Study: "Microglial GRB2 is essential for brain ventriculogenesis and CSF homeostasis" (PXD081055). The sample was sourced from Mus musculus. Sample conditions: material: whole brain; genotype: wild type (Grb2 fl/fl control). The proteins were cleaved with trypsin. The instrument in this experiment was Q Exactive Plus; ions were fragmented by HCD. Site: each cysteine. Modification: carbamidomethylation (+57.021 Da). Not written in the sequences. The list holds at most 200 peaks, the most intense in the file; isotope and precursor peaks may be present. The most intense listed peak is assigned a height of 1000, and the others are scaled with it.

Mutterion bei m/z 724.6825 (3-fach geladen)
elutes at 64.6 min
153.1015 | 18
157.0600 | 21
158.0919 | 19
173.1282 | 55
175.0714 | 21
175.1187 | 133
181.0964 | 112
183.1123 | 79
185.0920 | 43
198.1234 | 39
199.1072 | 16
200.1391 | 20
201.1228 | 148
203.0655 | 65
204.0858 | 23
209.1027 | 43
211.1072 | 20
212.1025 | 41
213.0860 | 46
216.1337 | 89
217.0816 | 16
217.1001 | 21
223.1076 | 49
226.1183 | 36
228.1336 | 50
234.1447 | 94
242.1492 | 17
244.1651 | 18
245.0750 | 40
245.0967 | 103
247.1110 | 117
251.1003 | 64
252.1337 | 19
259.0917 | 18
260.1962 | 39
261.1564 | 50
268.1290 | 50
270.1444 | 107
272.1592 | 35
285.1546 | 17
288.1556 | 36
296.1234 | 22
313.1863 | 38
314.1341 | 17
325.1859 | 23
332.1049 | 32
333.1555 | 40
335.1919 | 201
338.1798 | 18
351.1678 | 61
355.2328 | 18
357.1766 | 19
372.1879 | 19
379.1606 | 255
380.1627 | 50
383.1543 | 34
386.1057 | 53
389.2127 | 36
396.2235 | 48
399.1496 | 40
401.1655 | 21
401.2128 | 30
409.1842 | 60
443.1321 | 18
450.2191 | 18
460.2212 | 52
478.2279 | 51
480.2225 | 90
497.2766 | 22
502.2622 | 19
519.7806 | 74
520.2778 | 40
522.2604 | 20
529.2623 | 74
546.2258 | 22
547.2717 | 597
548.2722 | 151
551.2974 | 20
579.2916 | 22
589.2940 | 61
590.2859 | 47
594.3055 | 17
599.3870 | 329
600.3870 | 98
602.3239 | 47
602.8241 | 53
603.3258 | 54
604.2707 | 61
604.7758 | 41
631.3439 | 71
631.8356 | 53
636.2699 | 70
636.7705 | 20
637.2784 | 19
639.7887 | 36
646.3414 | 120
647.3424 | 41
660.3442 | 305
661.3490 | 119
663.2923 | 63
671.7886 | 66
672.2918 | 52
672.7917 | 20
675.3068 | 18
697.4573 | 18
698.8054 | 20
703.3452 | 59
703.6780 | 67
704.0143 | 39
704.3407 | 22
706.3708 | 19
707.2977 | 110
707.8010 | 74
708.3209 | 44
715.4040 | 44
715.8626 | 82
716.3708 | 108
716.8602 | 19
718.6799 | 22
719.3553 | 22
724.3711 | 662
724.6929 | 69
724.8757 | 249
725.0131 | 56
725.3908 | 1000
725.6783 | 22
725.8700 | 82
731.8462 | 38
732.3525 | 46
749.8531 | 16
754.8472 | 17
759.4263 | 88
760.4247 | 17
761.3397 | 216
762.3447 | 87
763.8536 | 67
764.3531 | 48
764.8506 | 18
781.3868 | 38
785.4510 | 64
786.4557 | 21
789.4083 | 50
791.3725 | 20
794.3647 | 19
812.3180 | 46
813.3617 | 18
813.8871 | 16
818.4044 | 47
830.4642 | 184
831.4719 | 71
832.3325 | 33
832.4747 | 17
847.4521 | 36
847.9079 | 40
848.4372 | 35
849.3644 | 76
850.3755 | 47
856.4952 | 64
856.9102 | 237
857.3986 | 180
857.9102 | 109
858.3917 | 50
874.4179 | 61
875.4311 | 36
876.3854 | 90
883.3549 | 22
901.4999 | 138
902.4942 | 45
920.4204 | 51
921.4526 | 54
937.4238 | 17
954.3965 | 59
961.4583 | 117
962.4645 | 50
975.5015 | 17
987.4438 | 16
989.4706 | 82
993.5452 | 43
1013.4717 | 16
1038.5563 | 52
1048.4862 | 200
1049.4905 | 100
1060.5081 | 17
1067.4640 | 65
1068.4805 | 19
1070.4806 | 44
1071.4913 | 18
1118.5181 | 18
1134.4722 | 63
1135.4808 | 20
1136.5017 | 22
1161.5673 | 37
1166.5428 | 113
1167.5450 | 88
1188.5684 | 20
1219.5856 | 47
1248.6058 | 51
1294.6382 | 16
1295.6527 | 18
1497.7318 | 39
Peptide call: M[Oxidation]PSKPGEDFEHAALVPDTSK (confidence 99%)
Modifications: oxidation on M1
Theoretical neutral mass: 2171.0205 Da
Share of listed intensity explained: 29%
Bond coverage: 12 of 19
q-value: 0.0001
Protein: Microtubule-associated protein 2 (Map2, P20357)
Protein positions: 184-203
Observed mass: 2171.026 Da
Residues the ladder does not order: M1-P2, S3-K4, P5-E10
Peaks accounted for:
181.0964: b2-CH4SO
216.1337: y2-H2O
217.1001: a2
234.1447: y2
245.0967: b2
268.1290: b3-CH4SO
296.1234: int(PDT-H2O)
313.1863: int(PSK)
314.1341: int(PDT)
335.1919: y3
355.2328: int(AALV)
396.2235: b4-CH4SO
399.1496: int(PGED)
401.1655: int(PDTS)
409.1842: int(EHAA)
450.2191: y4
460.2212: b4
519.7806: y10²⁺
520.2778: y10²⁺ iso1
529.2623: y5-H2O
547.2717: y5
548.2722: y5 iso1
636.2699: b11²⁺
636.7705: b11²⁺ iso1
646.3414: y6
647.3424: y6 iso1
671.7886: b12²⁺
672.2918: b12²⁺ iso1
672.7917: b12²⁺ iso2
703.3452: precursor-CH4SO³⁺
703.6780: precursor-CH4SO³⁺ iso1
704.0143: precursor-CH4SO³⁺ iso2
707.2977: b13²⁺
707.8010: b13²⁺ iso1
718.6799: precursor-H2O³⁺
754.8472: b14-H2O²⁺
759.4263: y7
760.4247: y7 iso1
763.8536: b14²⁺
764.3531: b14²⁺ iso1
764.8506: b14²⁺ iso2
794.3647: b8-CH4SO
830.4642: y8
831.4719: y8 iso1
832.4747: y8 iso2
847.9079: y16-H2O²⁺
856.9102: y16²⁺
901.4999: y9
1013.4717: b19²⁺
1038.5563: y10
1070.4806: b10-CH4SO
1071.4913: b10-CH4SO iso1
1134.4722: b10
1135.4808: b10 iso1